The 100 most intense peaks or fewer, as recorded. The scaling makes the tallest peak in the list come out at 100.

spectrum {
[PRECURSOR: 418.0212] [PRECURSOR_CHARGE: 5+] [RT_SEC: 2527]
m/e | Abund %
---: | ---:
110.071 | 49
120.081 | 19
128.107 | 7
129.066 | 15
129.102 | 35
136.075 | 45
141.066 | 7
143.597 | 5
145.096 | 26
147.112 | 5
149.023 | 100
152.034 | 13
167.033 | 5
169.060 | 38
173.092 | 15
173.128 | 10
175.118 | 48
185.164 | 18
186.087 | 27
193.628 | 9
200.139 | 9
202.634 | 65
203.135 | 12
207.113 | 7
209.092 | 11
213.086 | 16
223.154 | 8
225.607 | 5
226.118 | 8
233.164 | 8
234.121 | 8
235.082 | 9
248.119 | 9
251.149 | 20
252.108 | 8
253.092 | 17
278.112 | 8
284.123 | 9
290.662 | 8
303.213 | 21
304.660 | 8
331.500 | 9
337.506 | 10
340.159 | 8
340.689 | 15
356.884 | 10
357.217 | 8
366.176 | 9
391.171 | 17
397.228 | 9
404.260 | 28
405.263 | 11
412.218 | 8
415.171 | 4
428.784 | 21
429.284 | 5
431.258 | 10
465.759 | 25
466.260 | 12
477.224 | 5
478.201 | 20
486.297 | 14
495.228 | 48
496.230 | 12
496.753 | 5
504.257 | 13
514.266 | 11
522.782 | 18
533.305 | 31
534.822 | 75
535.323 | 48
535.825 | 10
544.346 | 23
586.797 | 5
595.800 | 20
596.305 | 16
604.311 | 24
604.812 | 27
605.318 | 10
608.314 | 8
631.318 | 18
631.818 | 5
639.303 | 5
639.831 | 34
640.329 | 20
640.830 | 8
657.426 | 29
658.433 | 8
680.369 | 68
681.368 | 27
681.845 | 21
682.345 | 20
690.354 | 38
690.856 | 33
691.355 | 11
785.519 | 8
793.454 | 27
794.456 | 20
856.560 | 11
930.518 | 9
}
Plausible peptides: {"NKDHLVTAYNHLFETKR": "almost certain"}
Chemical formula: C93H144N28O27
Monoisotopic mass: 2085.0756 Da
Intensity explained: 61%
Taxon: Homo sapiens
Precursor neutral mass: 2085.070 Da
Residues whose order the peaks leave open: N1-H4
Peak labels:
110.071 → Imm-H
120.081 → Imm-F
136.075 → Imm-Y
143.597 → y_2-NH3++
145.096 → TA-CO internal
173.092 → TA internal
175.118 → y_1
193.628 → y_3-H2O++
202.634 → y_3++
203.135 → y_3++ iso1
223.154 → HL-CO internal
226.118 → b_2-NH3
248.119 → b_4++
251.149 → HL internal
252.108 → NH internal
253.092 → DH internal
278.112 → YN internal
303.213 → y_2
304.660 → b_5++
340.159 → b_3-H2O
340.689 → y_5++
366.176 → DHL internal
397.228 → y_6++
404.260 → y_3
405.263 → y_3 iso1
415.171 → YNH internal
465.759 → y_7++
466.260 → y_7++ iso1
477.224 → b_4-H2O
478.201 → b_4-NH3
495.228 → b_4
496.230 → b_4 iso1
514.266 → y_8-NH3++
522.782 → y_8++
533.305 → y_4
595.800 → y_9-NH3++
596.305 → y_9-NH3++ iso1
604.311 → y_9++
604.812 → y_9++ iso1
605.318 → y_9++ iso2
608.314 → b_5
631.318 → y_10-NH3++
631.818 → y_10-NH3++ iso1
639.831 → y_10++
640.329 → y_10++ iso1
640.830 → y_10++ iso2
680.369 → y_5
681.368 → y_5 iso1
681.845 → y_11-NH3++
682.345 → y_11-NH3++ iso1
690.354 → y_11++
690.856 → y_11++ iso1
691.355 → y_11++ iso2
793.454 → y_6
794.456 → y_6 iso1
930.518 → y_7

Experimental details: The origin of the sample is Homo sapiens. Peptides were fragmented with HCD.